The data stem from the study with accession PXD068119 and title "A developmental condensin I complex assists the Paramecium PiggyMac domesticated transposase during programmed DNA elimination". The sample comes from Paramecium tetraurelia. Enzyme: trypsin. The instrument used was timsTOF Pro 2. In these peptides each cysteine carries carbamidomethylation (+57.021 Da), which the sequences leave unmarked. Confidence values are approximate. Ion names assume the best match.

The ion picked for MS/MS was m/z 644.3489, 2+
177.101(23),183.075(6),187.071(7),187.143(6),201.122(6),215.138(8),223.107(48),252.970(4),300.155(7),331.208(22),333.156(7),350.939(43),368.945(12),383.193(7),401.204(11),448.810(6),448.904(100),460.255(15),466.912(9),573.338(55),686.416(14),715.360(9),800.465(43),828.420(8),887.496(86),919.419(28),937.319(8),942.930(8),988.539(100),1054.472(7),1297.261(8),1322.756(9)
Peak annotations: 187.071 = b2 | 187.143 = IT-CO internal | 215.138 = IT internal | 300.155 = b3 | 331.208 = y3 | 383.193 = b4-H2O | 401.204 = b4 | 460.255 = y4 | 573.338 = y5 | 686.416 = y6 | 715.360 = b7 | 800.465 = y7 | 887.496 = y8 | 988.539 = y9
Shortlist:
  ADITSNLIEGVR (almost certain, 99%)
Mods: none
Monoisotopic mass: 1286.6830 Da
Explained intensity: 53%
Cleavages seen: 8 of 11
Measured neutral mass: 1286.683 Da
Residues the ladder does not order: A1-D2, G10-R12